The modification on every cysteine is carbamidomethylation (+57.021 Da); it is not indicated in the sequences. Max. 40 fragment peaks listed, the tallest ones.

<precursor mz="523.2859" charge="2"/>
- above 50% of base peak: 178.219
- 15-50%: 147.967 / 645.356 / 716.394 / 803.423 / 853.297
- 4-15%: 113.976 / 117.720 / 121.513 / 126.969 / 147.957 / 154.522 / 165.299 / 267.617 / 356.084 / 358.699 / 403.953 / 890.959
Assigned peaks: 645.356 y7; 716.394 y8 +A; 358.699 y8²⁺; 803.423 y9 +S
First choice: K(gg)SAPSTGGVK
Confidence: probable, 90%
Mods: a diglycine remnant of ubiquitin on K1
Precursor error: +0.8 ppm
Share of listed intensity explained: 30%
Source protein: Histone H3.3 (H3-3A, P84243)
Residues: 28-37
Organism: Homo sapiens
Precursor neutral mass: 1044.557 Da
Order not fixed by the main ion series: P4-K10

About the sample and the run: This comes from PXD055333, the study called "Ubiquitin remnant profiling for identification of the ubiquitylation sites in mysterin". Taxon: Homo sapiens. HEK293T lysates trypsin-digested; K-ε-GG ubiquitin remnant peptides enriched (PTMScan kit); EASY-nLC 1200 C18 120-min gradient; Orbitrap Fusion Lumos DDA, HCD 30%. The peptides result from digestion with trypsin. Acquired on Orbitrap Fusion Lumos with HCD.